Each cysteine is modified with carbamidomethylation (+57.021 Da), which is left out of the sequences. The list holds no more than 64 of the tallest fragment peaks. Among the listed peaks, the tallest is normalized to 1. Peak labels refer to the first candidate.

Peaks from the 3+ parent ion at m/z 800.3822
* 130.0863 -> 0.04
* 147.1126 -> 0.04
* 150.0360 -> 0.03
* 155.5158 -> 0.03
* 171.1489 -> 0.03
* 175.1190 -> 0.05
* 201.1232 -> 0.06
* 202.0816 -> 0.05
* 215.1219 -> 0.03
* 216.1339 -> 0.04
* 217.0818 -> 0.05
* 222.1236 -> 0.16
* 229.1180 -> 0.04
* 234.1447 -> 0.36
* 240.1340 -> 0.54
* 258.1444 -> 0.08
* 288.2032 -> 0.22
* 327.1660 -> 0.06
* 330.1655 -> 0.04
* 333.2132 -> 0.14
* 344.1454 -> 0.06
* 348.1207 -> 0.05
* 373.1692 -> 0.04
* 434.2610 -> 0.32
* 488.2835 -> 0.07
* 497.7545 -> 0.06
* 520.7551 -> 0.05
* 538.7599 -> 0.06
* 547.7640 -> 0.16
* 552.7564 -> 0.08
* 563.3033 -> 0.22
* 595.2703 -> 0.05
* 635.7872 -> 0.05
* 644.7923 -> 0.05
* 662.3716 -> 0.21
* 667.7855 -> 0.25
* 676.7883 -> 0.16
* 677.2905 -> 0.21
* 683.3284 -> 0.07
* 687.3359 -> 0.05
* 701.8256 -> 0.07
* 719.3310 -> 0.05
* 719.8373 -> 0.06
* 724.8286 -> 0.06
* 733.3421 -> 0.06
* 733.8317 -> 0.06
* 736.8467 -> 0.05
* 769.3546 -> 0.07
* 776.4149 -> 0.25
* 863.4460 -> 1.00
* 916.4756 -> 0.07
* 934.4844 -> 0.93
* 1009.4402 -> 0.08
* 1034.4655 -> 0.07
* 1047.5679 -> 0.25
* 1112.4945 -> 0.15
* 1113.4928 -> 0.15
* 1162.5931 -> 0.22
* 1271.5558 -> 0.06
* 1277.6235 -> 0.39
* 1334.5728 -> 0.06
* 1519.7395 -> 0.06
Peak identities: 147.1126 = y1 +K, 234.1447 = y2 +S, 333.2132 = y3 +V, 434.2610 = y4 +T, 563.3033 = y5 +E, 662.3716 = y6 +V, 776.4149 = y7 +N, 863.4460 = y8 +S, 934.4844 = y9 +A, 1047.5679 = y10 +L, 1162.5931 = y11 +D, 1277.6235 = y12 +D, 1519.7395 = y14 +EI, 258.1444 = b2 +EK, 1009.4402 = b8, 676.7883 = b11++ +IDD, 130.0863 = y1-NH3, 216.1339 = y2-H2O, 916.4756 = y9-H2O, 240.1340 = b2-H2O, 327.1660 = b3-H2O, 552.7564 = b9-H2O++, 667.7855 = b11-H2O++, 201.1232 = TV internal, 202.0816 = SN internal, 217.0818 = SE internal, 229.1180 = ID internal, 330.1655 = VET internal, 344.1454 = IDD internal, 677.2905 = b11++ isotope
Suggested sequence: EKSEM(ox)KMEIDDLASNVETVSK (confidence 65%); or EKSEMKM(ox)EIDDLASNVETVSK (confidence 35%)
Protein: Myosin-2 (Myh2, G3UW82) | Position in protein: 1227-1247 | Protein's organism: Mus musculus | Precursor neutral mass: 2398.125 Da

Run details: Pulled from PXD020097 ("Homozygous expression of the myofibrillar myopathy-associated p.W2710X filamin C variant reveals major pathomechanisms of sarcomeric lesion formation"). Organism of origin: Mus musculus. Sample conditions: material: soleus muscle fiber sarcoplasm, laser-microdissected; extract: tryptic digest. The digest was prepared with trypsin. Instrument used: Q Exactive.